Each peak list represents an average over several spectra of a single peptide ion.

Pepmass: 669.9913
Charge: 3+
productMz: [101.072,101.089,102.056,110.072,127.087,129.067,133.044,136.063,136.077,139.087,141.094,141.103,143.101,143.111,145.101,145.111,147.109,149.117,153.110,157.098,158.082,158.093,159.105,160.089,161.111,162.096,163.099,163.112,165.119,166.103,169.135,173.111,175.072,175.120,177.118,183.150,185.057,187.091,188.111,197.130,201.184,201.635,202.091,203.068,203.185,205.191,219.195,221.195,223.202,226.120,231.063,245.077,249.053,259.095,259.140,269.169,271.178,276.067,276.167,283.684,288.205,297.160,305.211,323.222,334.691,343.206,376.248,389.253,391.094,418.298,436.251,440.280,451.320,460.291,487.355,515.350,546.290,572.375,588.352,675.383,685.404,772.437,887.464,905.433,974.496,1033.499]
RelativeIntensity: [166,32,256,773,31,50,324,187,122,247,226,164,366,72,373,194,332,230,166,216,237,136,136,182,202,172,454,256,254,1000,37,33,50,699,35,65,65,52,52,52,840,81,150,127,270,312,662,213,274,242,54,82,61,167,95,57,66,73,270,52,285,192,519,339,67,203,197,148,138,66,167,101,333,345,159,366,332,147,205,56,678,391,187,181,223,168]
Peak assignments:
y1 175.120
y6 685.404
tag ion 305.211
y7 772.437
b2 515.350
y4 460.291
imm C(cam) 133.044
y2 276.167
imm E 102.056
y9 974.496
y5 588.352
y6^2+ 343.206
internal-PQA 297.160
y8 887.464
b5 905.433
imm Q 101.072
a2 487.355
y3 389.253
internal-C(+57.02)DD 391.094
y1-NH3 158.093
y2-NH3 259.140
y6-NH3^2+ 334.691
b3 675.383
Candidates, best first:
- (+304.21)-PLC(+57.02)DDESDSPQAITR (prob. 0.99)
Calculated mass: 2006.9522 Da
Intensity explained: 32%
Cleavages seen: 12 of 14
Protein: Aerobic glycerol-3-phosphate dehydrogenase (glpD, P13035)
Residues: 318-332

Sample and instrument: The analysed material came from Escherichia coli. Fragmentation type: HCD.